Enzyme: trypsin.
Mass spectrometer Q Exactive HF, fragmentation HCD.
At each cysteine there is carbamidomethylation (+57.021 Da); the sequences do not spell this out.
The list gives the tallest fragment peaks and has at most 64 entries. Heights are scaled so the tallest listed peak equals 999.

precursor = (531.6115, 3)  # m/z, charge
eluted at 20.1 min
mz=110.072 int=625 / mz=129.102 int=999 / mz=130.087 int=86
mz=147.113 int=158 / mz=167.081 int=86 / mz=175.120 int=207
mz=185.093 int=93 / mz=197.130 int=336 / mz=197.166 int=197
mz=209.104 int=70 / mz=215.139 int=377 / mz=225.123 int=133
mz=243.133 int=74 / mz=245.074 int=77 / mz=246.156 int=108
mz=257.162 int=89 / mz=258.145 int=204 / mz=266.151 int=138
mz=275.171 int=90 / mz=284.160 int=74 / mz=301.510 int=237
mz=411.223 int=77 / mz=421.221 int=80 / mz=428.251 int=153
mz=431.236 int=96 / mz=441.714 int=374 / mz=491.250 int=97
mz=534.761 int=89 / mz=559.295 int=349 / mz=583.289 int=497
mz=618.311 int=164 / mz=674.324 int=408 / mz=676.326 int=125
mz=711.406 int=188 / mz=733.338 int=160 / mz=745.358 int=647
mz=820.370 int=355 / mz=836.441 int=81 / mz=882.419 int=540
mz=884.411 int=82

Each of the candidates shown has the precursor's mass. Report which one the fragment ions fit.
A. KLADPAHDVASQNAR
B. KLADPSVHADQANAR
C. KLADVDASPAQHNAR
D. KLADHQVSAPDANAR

Best fit: B

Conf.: 99%
Assignments: 110.072 -> imm(H); 167.081 -> internal PS-18; 175.120 -> y1; 185.093 -> internal PS; 209.104 -> internal HA; 246.156 -> y2; 266.151 -> internal PSV-18; 284.160 -> internal PSV; 411.223 -> b4-17; 421.221 -> internal PSVH; 428.251 -> b4; 431.236 -> y4; 441.714 -> y8(2+); 491.250 -> y9(2+); 534.761 -> y10(2+); 559.295 -> y5; 583.289 -> y11(2+); 674.324 -> y6; 676.326 -> y13(2+); 711.406 -> b7; 745.358 -> y7; 882.419 -> y8